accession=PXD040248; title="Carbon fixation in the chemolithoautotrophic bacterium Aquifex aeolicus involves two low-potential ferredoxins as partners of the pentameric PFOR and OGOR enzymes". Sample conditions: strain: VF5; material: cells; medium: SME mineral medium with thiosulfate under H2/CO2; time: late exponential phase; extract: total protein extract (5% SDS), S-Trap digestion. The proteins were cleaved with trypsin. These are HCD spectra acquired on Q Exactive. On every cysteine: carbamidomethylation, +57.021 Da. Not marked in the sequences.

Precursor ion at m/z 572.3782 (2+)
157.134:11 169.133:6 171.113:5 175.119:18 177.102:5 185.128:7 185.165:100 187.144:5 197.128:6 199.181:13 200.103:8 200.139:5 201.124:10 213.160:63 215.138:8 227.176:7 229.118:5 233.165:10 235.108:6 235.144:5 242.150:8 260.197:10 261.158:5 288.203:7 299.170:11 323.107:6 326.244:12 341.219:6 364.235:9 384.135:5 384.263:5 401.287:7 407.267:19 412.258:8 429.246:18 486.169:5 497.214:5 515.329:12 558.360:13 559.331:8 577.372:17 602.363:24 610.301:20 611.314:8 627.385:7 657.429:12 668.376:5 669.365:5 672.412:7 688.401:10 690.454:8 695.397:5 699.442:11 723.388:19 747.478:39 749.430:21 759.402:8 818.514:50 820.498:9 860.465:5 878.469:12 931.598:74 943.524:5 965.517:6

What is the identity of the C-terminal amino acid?
Residue: lysine (K).

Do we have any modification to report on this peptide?
Modifications to report: none.

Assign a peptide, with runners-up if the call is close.
1. VILAGIGIFLK, almost certain

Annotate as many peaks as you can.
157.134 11 internal LA-CO
169.133 6 none
171.113 5 internal GI
175.119 18 none
177.102 5 none
185.128 7 internal LA
185.165 100 a2
187.144 5 none
197.128 6 none
199.181 13 internal IL-CO
200.103 8 none
200.139 5 none
201.124 10 none
213.160 63 b2
215.138 8 none
227.176 7 internal IL
229.118 5 none
233.165 10 internal IF-CO
235.108 6 none
235.144 5 none
242.150 8 internal LAG
260.197 10 y2
261.158 5 internal IF
288.203 7 none
299.170 11 internal AGIG
323.107 6 none
326.244 12 b3
341.219 6 internal GIGI
364.235 9 none
384.135 5 none
384.263 5 none
401.287 7 none
407.267 19 y3
412.258 8 none
429.246 18 none
486.169 5 none
497.214 5 none
515.329 12 none
558.360 13 none
559.331 8 none
577.372 17 y5
602.363 24 none
610.301 20 none
611.314 8 none
627.385 7 none
657.429 12 none
668.376 5 none
669.365 5 none
672.412 7 none
688.401 10 none
690.454 8 y6
695.397 5 none
699.442 11 none
723.388 19 none
747.478 39 y7
749.430 21 none
759.402 8 none
818.514 50 y8
820.498 9 none
860.465 5 none
878.469 12 none
931.598 74 y9
943.524 5 none
965.517 6 none

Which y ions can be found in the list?
y2, y3, y5, y6, y7, y8 and y9.

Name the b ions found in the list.
b2 and b3.

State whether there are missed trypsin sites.
Missed sites: 0.